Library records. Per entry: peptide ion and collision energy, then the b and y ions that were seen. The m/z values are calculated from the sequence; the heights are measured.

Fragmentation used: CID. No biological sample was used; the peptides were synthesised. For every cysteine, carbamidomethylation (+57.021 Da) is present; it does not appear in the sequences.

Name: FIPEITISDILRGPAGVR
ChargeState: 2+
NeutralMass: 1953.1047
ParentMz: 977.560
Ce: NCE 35
| Ion m/z | Intensity | Ion |
| ----- | ----- | ----- |
| 331.209 | 2 | y3 |
| 358.213 | 1 | b3 |
| 402.246 | 1 | y4 |
| 469.798 | 50 | y9^2 |
| 487.255 | 5 | b4 |
| 499.299 | 9 | y5 |
| 527.312 | 8 | y10^2 |
| 556.320 | 43 | y6 |
| 600.339 | 5 | b5 |
| 627.370 | 7 | y12^2 |
| 677.894 | 7 | y13^2 |
| 701.387 | 7 | b6 |
| 712.421 | 5 | y7 |
| 728.414 | 3 | b13^2 |
| 776.940 | 2 | b14^2 |
| 798.957 | 4 | y15^2 |
| 812.459 | 4 | b15^2 |
| 814.471 | 4 | b7 |
| 825.505 | 9 | y8 |
| 890.504 | 3 | b17^2 |
| 901.503 | 19 | b8 |
| 904.025 | 11 | y17^2 |
| 938.589 | 100 | y9 |
| 1016.530 | 7 | b9 |
| 1053.616 | 8 | y10 |
| 1129.614 | 5 | b10 |
| 1140.648 | 8 | y11 |
| 1242.698 | 2 | b11 |
| 1253.732 | 3 | y12 |
| 1354.780 | 8 | y13 |
| 1398.799 | 23 | b12 |
| 1455.821 | 6 | b13 |
| 1467.864 | 2 | y14 |
| 1552.873 | 1 | b14 |
| 1596.907 | 2 | y15 |
| 1623.911 | 3 | b15 |
| 1680.932 | 1 | b16 |
| 1693.960 | 6 | y16 |
| 1780.000 | 18 | b17 |
| 1807.044 | 2 | y17 |

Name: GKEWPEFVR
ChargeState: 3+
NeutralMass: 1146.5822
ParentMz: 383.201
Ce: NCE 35
| Ion m/z | Intensity | Ion |
| ----- | ----- | ----- |
| 137.597 | 1 | y2^2 |
| 158.087 | 1 | b3^2 |
| 175.119 | 3 | y1 |
| 186.124 | 5 | b2 |
| 211.132 | 10 | y3^2 |
| 251.126 | 5 | b4^2 |
| 274.187 | 16 | y2 |
| 299.653 | 39 | b5^2 |
| 315.166 | 24 | b3 |
| 324.179 | 46 | y5^2 |
| 364.174 | 100 | b6^2 |
| 417.219 | 3 | y6^2 |
| 421.256 | 76 | y3 |
| 437.708 | 15 | b7^2 |
| 481.740 | 2 | y7^2 |
| 487.243 | 2 | b8^2 |
| 501.246 | 30 | b4 |
| 545.788 | 1 | y8^2 |
| 550.298 | 17 | y4 |
| 598.298 | 2 | b5 |
| 647.351 | 3 | y5 |
| 727.341 | 4 | b6 |
| 833.430 | 1 | y6 |
| 874.409 | 1 | b7 |

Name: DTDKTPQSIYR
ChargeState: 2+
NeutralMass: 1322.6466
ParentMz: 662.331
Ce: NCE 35
| Ion m/z | Intensity | Ion |
| ----- | ----- | ----- |
| 217.082 | 1 | b2 |
| 281.129 | 1 | b5^2 |
| 332.109 | 1 | b3 |
| 338.182 | 3 | y2 |
| 382.208 | 1 | y6^2 |
| 393.685 | 1 | b7^2 |
| 432.732 | 1 | y7^2 |
| 437.201 | 1 | b8^2 |
| 451.266 | 2 | y3 |
| 460.204 | 10 | b4 |
| 496.780 | 12 | y8^2 |
| 538.298 | 5 | y4 |
| 554.293 | 7 | y9^2 |
| 561.251 | 22 | b5 |
| 575.275 | 1 | b10^2 |
| 604.817 | 26 | y10^2 |
| 658.304 | 1 | b6 |
| 666.357 | 1 | y5 |
| 763.410 | 100 | y6 |
| 786.363 | 1 | b7 |
| 864.457 | 42 | y7 |
| 873.395 | 1 | b8 |
| 986.479 | 1 | b9 |
| 992.552 | 2 | y8 |
| 1107.579 | 1 | y9 |
| 1149.542 | 1 | b10 |
| 1208.627 | 1 | y10 |

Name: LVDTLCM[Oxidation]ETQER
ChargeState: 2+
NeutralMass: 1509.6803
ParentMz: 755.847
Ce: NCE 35
| Ion m/z | Intensity | Ion |
| ----- | ----- | ----- |
| 213.160 | 1 | b2 |
| 304.162 | 12 | y2 |
| 328.187 | 8 | b3 |
| 405.177 | 1 | y6^2 |
| 429.234 | 8 | b4 |
| 432.220 | 14 | y3 |
| 485.192 | 6 | y7^2 |
| 533.268 | 21 | y4 |
| 541.734 | 5 | y8^2 |
| 542.318 | 16 | b5 |
| 592.258 | 8 | y9^2 |
| 649.771 | 38 | y10^2 |
| 662.310 | 16 | y5 |
| 699.305 | 6 | y11^2 |
| 702.349 | 6 | b6 |
| 809.346 | 25 | y6 |
| 849.384 | 5 | b7 |
| 969.376 | 100 | y7 |
| 978.427 | 8 | b8 |
| 1079.475 | 7 | b9 |
| 1082.460 | 19 | y8 |
| 1183.508 | 17 | y9 |
| 1207.533 | 10 | b10 |
| 1298.535 | 26 | y10 |
| 1336.576 | 7 | b11 |
| 1397.604 | 1 | y11 |

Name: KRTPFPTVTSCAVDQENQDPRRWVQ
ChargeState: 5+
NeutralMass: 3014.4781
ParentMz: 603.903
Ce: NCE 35
| Ion m/z | Intensity | Ion |
| ----- | ----- | ----- |
| 242.156 | 1 | b4^2 |
| 243.147 | 1 | b6^3 |
| 246.145 | 1 | y2 |
| 248.814 | 1 | y5^3 |
| 276.829 | 1 | b7^3 |
| 281.165 | 1 | y6^3 |
| 285.203 | 1 | b2 |
| 315.690 | 1 | b5^2 |
| 343.534 | 1 | b9^3 |
| 362.193 | 1 | y8^3 |
| 364.216 | 1 | b6^2 |
| 372.545 | 1 | b10^3 |
| 386.251 | 1 | b3 |
| 400.207 | 1 | y9^3 |
| 414.740 | 1 | b7^2 |
| 421.243 | 18 | y6^2 |
| 432.224 | 1 | y3 |
| 443.222 | 1 | y10^3 |
| 449.568 | 14 | b12^3 |
| 464.274 | 1 | b8^2 |
| 478.757 | 1 | y7^2 |
| 482.590 | 7 | b13^3 |
| 483.304 | 16 | b4 |
| 485.908 | 3 | y11^3 |
| 514.798 | 2 | b9^2 |
| 520.933 | 4 | b14^3 |
| 542.786 | 1 | y8^2 |
| 557.273 | 14 | y13^3 |
| 558.314 | 5 | b10^2 |
| 563.619 | 3 | b15^3 |
| 580.952 | 3 | y14^3 |
| 588.325 | 1 | y4 |
| 599.807 | 1 | y9^2 |
| 630.372 | 1 | b5 |
| 634.295 | 1 | y15^3 |
| 638.329 | 16 | b11^2 |
| 644.648 | 1 | b17^3 |
| 663.306 | 1 | y16^3 |
| 664.329 | 9 | y10^2 |
| 673.848 | 96 | b12^2 |
| 687.334 | 1 | b18^3 |
| 696.989 | 1 | y17^3 |
| 723.382 | 27 | b13^2 |
| 725.676 | 11 | b19^3 |
| 728.358 | 20 | y11^2 |
| 758.027 | 1 | b20^3 |
| 763.694 | 1 | y19^3 |
| 780.896 | 5 | b14^2 |
| 785.871 | 100 | y12^2 |
| 796.045 | 1 | y20^3 |
| 810.061 | 1 | b21^3 |
| 828.473 | 1 | b7 |
| 835.406 | 17 | y13^2 |
| 841.479 | 1 | y6 |
| 844.925 | 2 | b15^2 |
| 845.068 | 2 | y21^3 |
| 862.094 | 1 | b22^3 |
| 870.924 | 3 | y14^2 |
| 877.419 | 1 | y22^3 |
| 909.446 | 1 | b16^2 |
| 911.101 | 1 | y23^3 |
| 924.121 | 1 | b23^3 |
| 927.541 | 1 | b8 |
| 950.940 | 1 | y15^2 |
| 956.506 | 1 | y7 |
| 966.468 | 1 | b17^2 |
| 994.456 | 1 | y16^2 |
| 1028.589 | 1 | b9 |
| 1030.497 | 1 | b18^2 |
| 1044.979 | 1 | y17^2 |
| 1094.514 | 1 | y18^2 |
| 1115.621 | 1 | b10 |
| 1315.624 | 1 | y22^2 |
| 1327.650 | 1 | y10 |
| 1385.677 | 1 | b23^2 |